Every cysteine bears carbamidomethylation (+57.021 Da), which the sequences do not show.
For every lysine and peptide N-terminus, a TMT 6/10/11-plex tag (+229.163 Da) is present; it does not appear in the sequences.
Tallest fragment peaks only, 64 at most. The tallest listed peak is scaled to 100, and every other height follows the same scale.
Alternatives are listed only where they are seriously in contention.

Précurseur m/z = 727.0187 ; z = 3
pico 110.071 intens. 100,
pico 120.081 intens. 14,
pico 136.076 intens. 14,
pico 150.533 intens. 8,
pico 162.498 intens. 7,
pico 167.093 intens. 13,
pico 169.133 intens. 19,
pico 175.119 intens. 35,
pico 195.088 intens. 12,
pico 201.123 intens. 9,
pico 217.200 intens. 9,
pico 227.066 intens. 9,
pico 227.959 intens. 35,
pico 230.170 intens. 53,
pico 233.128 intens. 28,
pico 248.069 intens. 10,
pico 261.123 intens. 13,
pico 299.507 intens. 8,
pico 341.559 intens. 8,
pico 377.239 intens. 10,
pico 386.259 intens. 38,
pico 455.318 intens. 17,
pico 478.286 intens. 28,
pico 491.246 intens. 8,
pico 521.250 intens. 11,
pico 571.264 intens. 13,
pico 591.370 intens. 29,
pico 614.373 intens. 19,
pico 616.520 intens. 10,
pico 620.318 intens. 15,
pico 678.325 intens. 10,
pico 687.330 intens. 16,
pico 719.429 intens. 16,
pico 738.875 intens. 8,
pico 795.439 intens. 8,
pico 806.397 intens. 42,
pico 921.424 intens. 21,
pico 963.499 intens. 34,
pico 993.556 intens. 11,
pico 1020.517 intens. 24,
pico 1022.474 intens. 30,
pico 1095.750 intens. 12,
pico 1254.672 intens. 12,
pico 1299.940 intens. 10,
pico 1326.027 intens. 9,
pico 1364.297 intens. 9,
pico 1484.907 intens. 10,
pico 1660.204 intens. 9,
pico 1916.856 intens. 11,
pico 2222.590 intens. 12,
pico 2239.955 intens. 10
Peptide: FTIQEDGHTDWVSCVR - high
Modified residues: only the fixed ones
Calculated monoisotopic mass: 2178.0367 Da
Precursor error: -1.1 ppm
Matched intensity: 58%
Bonds covered: 12 of 15
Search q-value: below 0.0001
Source protein: Small ribosomal subunit protein RACK1 (Rack1, O18640)
Position in protein: 141-156
Organism: Drosophila melanogaster
Neutral mass: 2178.034 Da
Order not shown by the fragments: E5-D6, S13-V15
Peak identities:
pico 110.071 intens. 100 (immonium H),
pico 120.081 intens. 14 (immonium F),
pico 136.076 intens. 14 (n/a),
pico 150.533 intens. 8 (n/a),
pico 162.498 intens. 7 (n/a),
pico 167.093 intens. 13 (internal-GH-CO),
pico 169.133 intens. 19 (n/a),
pico 175.119 intens. 35 (y1),
pico 195.088 intens. 12 (internal-GH),
pico 201.123 intens. 9 (n/a),
pico 217.200 intens. 9 (n/a),
pico 227.066 intens. 9 (n/a),
pico 227.959 intens. 35 (n/a),
pico 230.170 intens. 53 (intact tag),
pico 233.128 intens. 28 (n/a),
pico 248.069 intens. 10 (internal-SC),
pico 261.123 intens. 13 (n/a),
pico 299.507 intens. 8 (n/a),
pico 341.559 intens. 8 (n/a),
pico 377.239 intens. 10 (b1),
pico 386.259 intens. 38 (n/a),
pico 455.318 intens. 17 (n/a),
pico 478.286 intens. 28 (b2),
pico 491.246 intens. 8 (n/a),
pico 521.250 intens. 11 (y4),
pico 571.264 intens. 13 (y9-H2O²⁺),
pico 591.370 intens. 29 (b3),
pico 614.373 intens. 19 (n/a),
pico 616.520 intens. 10 (n/a),
pico 620.318 intens. 15 (y5),
pico 678.325 intens. 10 (b10-H2O²⁺),
pico 687.330 intens. 16 (b10²⁺),
pico 719.429 intens. 16 (b4),
pico 738.875 intens. 8 (n/a),
pico 795.439 intens. 8 (n/a),
pico 806.397 intens. 42 (y6),
pico 921.424 intens. 21 (y7),
pico 963.499 intens. 34 (b6),
pico 993.556 intens. 11 (n/a),
pico 1020.517 intens. 24 (b7),
pico 1022.474 intens. 30 (y8),
pico 1095.750 intens. 12 (n/a),
pico 1254.672 intens. 12 (n/a),
pico 1299.940 intens. 10 (n/a),
pico 1326.027 intens. 9 (n/a),
pico 1364.297 intens. 9 (n/a),
pico 1484.907 intens. 10 (n/a),
pico 1660.204 intens. 9 (n/a),
pico 1916.856 intens. 11 (n/a),
pico 2222.590 intens. 12 (n/a),
pico 2239.955 intens. 10 (n/a)

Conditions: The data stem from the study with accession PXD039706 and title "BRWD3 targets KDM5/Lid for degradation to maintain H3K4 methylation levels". The sample is from Drosophila melanogaster. The sample: material: embryos; time: 18-24 h after egg laying; extract: anti-HA immunoprecipitation; mixed conditions: BRWD3-HA IP and Oregon-R control IP, 3 replicates each. The proteins had been digested by trypsin. Acquisition details: instrument Orbitrap Fusion, fragmentation HCD.